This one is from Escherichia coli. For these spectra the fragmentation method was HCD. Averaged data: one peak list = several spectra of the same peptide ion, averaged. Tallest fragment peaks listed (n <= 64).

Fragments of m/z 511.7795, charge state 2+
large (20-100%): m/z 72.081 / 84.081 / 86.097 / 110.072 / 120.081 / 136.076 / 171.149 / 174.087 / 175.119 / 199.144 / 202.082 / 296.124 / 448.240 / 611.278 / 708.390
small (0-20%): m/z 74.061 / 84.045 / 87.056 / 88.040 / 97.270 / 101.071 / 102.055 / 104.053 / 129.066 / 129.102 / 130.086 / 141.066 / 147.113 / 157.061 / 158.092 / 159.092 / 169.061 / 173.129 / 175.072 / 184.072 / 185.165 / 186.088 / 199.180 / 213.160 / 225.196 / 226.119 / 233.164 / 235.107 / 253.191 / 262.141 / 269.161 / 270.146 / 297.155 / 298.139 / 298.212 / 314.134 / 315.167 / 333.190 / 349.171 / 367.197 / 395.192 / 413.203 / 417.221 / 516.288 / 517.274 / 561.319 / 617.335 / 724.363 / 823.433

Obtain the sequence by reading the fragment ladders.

Precursor m/z 511.7795, charge 2+, neutral mass 1021.544 Da.

Stepping through the y ions from the C-terminus, beginning from water plus a proton (19.018):
y1 147.113: +128.095 = K
y2 262.141: +115.028 = D
y3 349.171: +87.030 = S
y4 448.240: +99.069 = V
y5 561.319: +113.079 = L/I
y6 708.390: +147.071 = F
Delta (MH+ - last y): 314.16 = a gap, perhaps K + W

b ions read from the N-terminal end; the starting point is a proton (1.007):
b2 202.082: +201.075 = a gap, perhaps N + S
b3 315.167: +113.085 = L/I

So far the sequence reads <201.075>LFLVSDK, with masses in place of the unread parts. Read L as L or I.

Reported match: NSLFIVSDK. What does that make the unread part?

NS accounts for the 201.075 gap (calc. 201.075).
The peptide's calculated mass is 1021.544 Da.

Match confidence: 0.99
Peak annotations:
- L/I immonium, 86.097
- V immonium, 72.081
- F immonium, 120.081
- a2, 174.087
- b2, 202.082
- y6, 708.390
- K-NH3 immonium, 84.081
- y4, 448.240
- a1, 87.056
- y3, 349.171
- y1, 147.113
- y1-H2O, 129.102
- D immonium, 88.040
- y5, 561.319
- b3, 315.167
- b3-H2O, 297.155
- y1-NH3, 130.086
- b2-H2O, 184.072
- y2, 262.141
- b3-NH3, 298.139